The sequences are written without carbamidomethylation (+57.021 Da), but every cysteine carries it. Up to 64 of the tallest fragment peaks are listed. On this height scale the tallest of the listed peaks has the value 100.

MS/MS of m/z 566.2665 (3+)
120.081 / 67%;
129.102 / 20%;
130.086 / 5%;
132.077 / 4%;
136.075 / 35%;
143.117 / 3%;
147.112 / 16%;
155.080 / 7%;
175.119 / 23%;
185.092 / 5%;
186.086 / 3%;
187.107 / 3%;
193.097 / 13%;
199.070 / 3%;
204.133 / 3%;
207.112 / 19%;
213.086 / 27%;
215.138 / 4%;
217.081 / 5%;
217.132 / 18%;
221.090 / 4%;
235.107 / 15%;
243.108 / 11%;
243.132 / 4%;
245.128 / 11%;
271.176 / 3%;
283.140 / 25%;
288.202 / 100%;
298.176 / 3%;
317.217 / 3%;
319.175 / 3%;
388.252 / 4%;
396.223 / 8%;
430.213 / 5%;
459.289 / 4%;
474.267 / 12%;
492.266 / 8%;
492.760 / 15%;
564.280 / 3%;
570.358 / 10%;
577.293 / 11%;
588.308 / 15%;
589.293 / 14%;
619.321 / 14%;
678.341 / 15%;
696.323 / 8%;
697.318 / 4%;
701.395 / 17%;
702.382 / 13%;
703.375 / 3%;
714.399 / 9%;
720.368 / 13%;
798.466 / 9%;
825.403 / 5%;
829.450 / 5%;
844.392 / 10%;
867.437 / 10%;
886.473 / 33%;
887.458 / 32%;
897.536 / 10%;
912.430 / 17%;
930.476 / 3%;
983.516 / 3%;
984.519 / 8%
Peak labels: 147.112 [y1 +K], 317.217 [y3 +AV], 388.252 [y4 +A], 459.289 [y5 +A], 619.321 [y6 +C], 720.368 [y7 +T], 867.437 [y8 +F], 243.108 [b2 +NQ], 129.102 [y1-H2O], 130.086 [y1-NH3], 120.081 [imm(F)]
Likeliest peptide: NQLEESEFTCAAAVK, 0.99
Modified residues: only the fixed ones | Chemical formula: C71H113N19O27S | Mass error: +0.2 ppm | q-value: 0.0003 | Neutral mass: 1695.778 Da | Order taken from the database: N1-Q2, L3-E7, A13-V14

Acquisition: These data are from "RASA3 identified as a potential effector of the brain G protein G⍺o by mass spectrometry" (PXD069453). The material is from Mus musculus. Experimental condition: material: whole brain lysate immunoprecipitate; treatment: control IgG IP; extract: gel plug in-gel tryptic digest. Cleaved with trypsin. Tandem mass spectra were obtained on Q Exactive Plus.